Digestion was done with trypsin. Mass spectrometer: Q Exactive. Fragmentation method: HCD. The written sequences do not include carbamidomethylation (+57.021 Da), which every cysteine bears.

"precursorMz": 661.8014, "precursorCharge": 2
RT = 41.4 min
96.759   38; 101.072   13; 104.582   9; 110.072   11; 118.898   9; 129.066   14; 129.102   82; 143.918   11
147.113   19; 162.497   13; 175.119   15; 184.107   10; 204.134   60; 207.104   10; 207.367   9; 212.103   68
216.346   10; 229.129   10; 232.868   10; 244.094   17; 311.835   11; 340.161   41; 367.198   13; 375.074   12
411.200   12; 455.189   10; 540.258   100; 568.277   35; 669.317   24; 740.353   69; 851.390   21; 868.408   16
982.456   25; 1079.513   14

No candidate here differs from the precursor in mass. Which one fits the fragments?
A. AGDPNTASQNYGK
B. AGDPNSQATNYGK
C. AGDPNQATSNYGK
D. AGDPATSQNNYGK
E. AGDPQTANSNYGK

AGDPNQATSNYGK, candidate C. For the b and y ions, the match counts are 10 for A, 10 for B, 13 for C, 8 for D and 9 for E.

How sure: confident
Matched peaks:
- 540.258: y10^2
- 129.102: y1-18
- 740.353: y7
- 212.103: PN internal
- 204.134: y2
- 340.161: PNQ internal
- 568.277: y5
- 982.456: y9
- 669.317: y6
- 851.390: y8-17
- 147.113: y1
- 244.094: b3
- 868.408: y8
- 1079.513: y10
- 129.066: b2
- 367.198: y3
- 101.072: a2
- 411.200: PNQA internal
- 455.189: b5
- 184.107: PN-28 internal